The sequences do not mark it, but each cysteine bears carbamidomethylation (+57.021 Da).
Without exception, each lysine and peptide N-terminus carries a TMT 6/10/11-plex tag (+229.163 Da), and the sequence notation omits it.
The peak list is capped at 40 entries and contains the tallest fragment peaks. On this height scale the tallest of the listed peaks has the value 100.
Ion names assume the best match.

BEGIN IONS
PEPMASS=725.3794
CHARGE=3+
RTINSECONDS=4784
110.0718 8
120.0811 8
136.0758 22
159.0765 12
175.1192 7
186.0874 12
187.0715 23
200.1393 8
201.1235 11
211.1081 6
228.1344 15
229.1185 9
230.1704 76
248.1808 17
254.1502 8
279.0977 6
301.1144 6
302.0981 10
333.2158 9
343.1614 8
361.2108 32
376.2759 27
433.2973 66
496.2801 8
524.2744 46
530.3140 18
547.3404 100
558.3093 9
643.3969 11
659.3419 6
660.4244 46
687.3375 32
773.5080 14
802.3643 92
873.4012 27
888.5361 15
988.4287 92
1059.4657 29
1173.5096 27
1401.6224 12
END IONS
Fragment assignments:
y1 +K	376.2759
y2 +G	433.2973
y3 +N	547.3404
y4 +L	660.4244
y5 +L	773.5080
y6 +D	888.5361
b1 +M	361.2108
b2 +Y	524.2744
b3 +Y	687.3375
b4 +D	802.3643
b5 +A	873.4012
b6 +D	988.4287
b7 +A	1059.4657
b8 +N	1173.5096
b10 +LD	1401.6224
y3-NH3	530.3140
y4-NH3	643.3969
a1	333.2158
a2	496.2801
a3	659.3419
DA-CO internal	159.0765
AN internal	186.0874
DA internal	187.0715
NL-CO internal	200.1393
LD-CO internal	201.1235
NL internal	228.1344
LD internal	229.1185
YD internal	279.0977
DAN internal	301.1144
DAD internal	302.0981
NLD internal	343.1614
imm Y	136.0758
intact tag	230.1704
Putative peptide: MYYDADANLDLLNGK
ID confidence: 0.99
Chemical formula: C91[13C]8H154N20[15N]2O30S; Order taken from the database: none

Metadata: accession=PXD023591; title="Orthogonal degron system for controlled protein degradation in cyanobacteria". This one is from Synechococcus elongatus PCC 7942 = FACHB-805. Proteins were digested with trypsin.